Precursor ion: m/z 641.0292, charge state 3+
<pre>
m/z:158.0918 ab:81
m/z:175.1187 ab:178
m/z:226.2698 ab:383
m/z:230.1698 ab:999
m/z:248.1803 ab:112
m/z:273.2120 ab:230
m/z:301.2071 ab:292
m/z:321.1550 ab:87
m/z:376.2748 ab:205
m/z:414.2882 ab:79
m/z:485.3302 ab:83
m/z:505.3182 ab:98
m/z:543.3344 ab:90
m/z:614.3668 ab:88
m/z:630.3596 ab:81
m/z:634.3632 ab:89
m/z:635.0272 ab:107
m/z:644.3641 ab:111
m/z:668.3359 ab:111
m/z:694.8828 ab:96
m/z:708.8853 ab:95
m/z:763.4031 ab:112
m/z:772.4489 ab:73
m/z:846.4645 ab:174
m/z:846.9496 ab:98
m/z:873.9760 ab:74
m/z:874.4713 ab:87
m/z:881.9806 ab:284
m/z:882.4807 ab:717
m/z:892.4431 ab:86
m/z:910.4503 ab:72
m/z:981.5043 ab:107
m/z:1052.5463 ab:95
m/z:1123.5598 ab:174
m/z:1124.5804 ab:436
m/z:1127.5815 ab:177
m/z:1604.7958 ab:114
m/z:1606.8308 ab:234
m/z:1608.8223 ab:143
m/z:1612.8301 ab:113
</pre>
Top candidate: [TMT6plex]-ALEK[TMT6plex]EEEEEK[TMT6plex]
Assignment confidence: almost certain
Also possible: n/a
Mods: a TMT 6/10/11-plex tag on the N-terminus, a TMT 6/10/11-plex tag on K4 and a TMT 6/10/11-plex tag on K10
Elemental formula: C75[13C]12H144N15[15N]3O29
Calculated mass: 1920.0660 Da
Error: -0.1 ppm
Source protein: Pre-mRNA-processing factor 40 homolog A (PRPF40A, O75400)
Taxon: Homo sapiens
Precursor neutral mass: 1920.066 Da
Peak identities: 230.1698 (cleaved tag); 273.2120 (a1); 301.2071 (b1); 376.2748 (y1); 414.2882 (b2); 505.3182 (y2); 543.3344 (b3); 634.3632 (y3); 635.0272 (precursor-H2O^3); 644.3641 (b7^2); 708.8853 (b8^2); 763.4031 (y4); 892.4431 (y5)

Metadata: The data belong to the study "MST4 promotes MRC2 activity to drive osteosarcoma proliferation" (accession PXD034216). The sample was taken from Homo sapiens. The sample: strain: SaOS-2; material: osteosarcoma cells; tmt mix: MST4 overexpression and empty vector control, three replicates each. The peptides result from digestion with trypsin. Instrument: Orbitrap Fusion (fragmentation by HCD).